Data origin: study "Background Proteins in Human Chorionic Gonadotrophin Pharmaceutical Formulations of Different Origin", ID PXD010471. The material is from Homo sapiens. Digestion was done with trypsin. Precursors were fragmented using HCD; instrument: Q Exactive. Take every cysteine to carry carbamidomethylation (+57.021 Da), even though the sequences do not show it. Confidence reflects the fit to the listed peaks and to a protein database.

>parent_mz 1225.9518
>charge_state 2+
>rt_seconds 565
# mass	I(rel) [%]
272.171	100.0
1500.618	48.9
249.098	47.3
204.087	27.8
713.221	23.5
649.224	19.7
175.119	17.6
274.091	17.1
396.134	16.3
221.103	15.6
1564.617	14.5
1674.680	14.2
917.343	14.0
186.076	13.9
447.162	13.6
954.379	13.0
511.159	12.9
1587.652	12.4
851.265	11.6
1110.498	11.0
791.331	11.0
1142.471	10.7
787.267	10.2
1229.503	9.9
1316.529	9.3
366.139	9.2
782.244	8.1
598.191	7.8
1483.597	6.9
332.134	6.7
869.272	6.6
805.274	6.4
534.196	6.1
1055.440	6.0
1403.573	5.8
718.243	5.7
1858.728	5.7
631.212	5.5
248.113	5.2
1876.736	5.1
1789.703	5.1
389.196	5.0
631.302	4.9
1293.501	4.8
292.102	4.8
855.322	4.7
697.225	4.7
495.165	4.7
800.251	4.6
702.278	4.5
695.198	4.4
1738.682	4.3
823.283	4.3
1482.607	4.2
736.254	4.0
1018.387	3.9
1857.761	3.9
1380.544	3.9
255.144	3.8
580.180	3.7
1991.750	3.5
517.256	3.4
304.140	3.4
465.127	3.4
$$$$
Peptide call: (pyro)-QHM(ox)DSDSSPSSSSTYCNQMM(ox)R
Reliability: 0.50
Alternative assignments: (pyro)-QHM(ox)DSDSSPSSSSTYCNQM(ox)MR 0.50
The fragments leave the site open.
Source protein: Ribonuclease pancreatic (RNASE1, P07998) | Observed mass: 2449.889 Da
Annotation (top candidate):
175.119  y1
221.103  a2
249.098  b2
332.134  b3-CH4SO
389.196  y3-CH4SO
396.134  b3
447.162  b4-CH4SO
465.127  internal M(ox)DSD
511.159  b4
517.256  y4-CH4SO
534.196  b5-CH4SO
580.180  b5-H2O
598.191  b5
631.302  y5-CH4SO
649.224  b6-CH4SO
713.221  b6
736.254  b7-CH4SO
782.244  b7-H2O
791.331  y6-CH4SO
800.251  b7
823.283  b8-CH4SO
855.322  y6
869.272  b8-H2O
1018.387  y7
1055.440  y8-CH4SO
1142.471  y9-CH4SO
1229.503  y10-CH4SO
1293.501  y10
1316.529  y11-CH4SO
1380.544  y11
1403.573  y12-CH4SO
1500.618  y13-CH4SO
1564.617  y13
1587.652  y14-CH4SO
1674.680  y15-CH4SO
1738.682  y15
1789.703  y16-CH4SO
1876.736  y17-CH4SO